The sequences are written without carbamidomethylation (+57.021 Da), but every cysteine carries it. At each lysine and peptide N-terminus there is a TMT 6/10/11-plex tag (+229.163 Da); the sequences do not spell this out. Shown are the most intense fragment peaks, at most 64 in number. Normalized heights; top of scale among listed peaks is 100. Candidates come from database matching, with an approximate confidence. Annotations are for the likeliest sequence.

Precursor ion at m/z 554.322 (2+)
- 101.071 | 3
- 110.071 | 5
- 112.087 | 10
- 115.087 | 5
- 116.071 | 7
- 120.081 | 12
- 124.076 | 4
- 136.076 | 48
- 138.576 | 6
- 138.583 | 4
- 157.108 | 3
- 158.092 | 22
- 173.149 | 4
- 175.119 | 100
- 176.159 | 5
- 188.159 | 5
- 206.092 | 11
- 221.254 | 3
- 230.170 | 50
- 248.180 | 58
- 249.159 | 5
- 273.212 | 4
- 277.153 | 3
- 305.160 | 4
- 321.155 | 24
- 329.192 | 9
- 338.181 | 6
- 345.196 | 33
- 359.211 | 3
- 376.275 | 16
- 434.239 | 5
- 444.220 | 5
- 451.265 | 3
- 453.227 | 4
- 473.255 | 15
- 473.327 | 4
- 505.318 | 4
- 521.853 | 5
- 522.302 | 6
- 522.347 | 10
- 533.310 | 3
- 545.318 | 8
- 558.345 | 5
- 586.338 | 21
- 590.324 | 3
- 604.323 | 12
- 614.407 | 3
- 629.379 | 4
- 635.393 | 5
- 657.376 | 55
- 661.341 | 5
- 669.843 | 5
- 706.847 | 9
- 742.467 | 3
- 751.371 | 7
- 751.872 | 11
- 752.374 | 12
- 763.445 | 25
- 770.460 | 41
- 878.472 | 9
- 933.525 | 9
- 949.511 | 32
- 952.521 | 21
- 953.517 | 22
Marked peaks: 175.12 (y1), 338.18 (y2), 451.27 (y3), 522.30 (y4), 635.39 (y5), 763.45 (y6), 345.20 (b1), 473.26 (b2), 586.34 (b3), 657.38 (b4), 770.46 (b5), 933.53 (b6), 157.11 (y1-H2O), 158.09 (y1-NH3), 321.16 (y2-NH3), 434.24 (y3-NH3), 558.35 (a3), 629.38 (a4), 742.47 (a5), 545.32 (precursor-H2O++), 249.16 (LY-CO internal), 277.15 (LY internal), 101.07 (immonium Q), 112.09 (immonium R-NH3), 136.08 (immonium Y), 230.17 (tag ion)
Proposed peptides: {"DQLALYR": "99%"}
Matched intensity: 59%
Bonds covered: 6 of 6
Source protein: DNA topoisomerase 1 (topA, A0ABX6NIU0)
Residues: 372-378
Organism: Oceanidesulfovibrio marinus

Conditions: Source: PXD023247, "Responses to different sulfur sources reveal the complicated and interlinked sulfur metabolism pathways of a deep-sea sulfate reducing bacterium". Organism of origin: Oceanidesulfovibrio marinus. Sample conditions: run type: fraction series; strain: CS1; material: cells. Proteins were cut into peptides with trypsin. The spectra come from Q Exactive Plus, and fragmentation was by HCD.